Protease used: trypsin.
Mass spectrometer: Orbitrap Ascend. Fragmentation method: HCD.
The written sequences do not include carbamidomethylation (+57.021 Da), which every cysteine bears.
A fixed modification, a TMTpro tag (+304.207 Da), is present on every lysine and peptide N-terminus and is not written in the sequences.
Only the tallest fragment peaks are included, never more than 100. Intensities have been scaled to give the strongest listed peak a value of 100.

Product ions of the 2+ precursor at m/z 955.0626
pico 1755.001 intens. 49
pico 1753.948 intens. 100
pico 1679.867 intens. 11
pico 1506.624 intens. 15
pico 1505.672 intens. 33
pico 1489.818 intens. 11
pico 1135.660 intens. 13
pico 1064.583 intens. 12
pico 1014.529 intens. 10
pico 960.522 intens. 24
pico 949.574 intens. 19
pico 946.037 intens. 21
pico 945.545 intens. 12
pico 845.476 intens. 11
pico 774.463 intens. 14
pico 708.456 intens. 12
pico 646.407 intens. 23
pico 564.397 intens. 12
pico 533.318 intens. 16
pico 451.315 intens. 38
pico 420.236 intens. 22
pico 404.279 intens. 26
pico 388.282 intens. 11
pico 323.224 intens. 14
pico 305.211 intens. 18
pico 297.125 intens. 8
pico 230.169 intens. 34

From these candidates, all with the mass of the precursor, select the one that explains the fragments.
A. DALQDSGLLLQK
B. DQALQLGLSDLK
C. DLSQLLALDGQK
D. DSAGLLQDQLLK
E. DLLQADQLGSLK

Best fit: E
The counts of b and y ions that match are 2 for A, 3 for B, 3 for C, 3 for D and 9 for E.

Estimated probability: 0.99
Peaks accounted for: 451.32 [y1], 960.52 [b6], 646.41 [b3], 420.24 [b1], 946.04 [parent-H2O(2+)], 949.57 [y6], 305.21 [cleaved tag], 533.32 [b2], 774.46 [b4], 1135.66 [y8], 708.46 [y4], 564.40 [y2]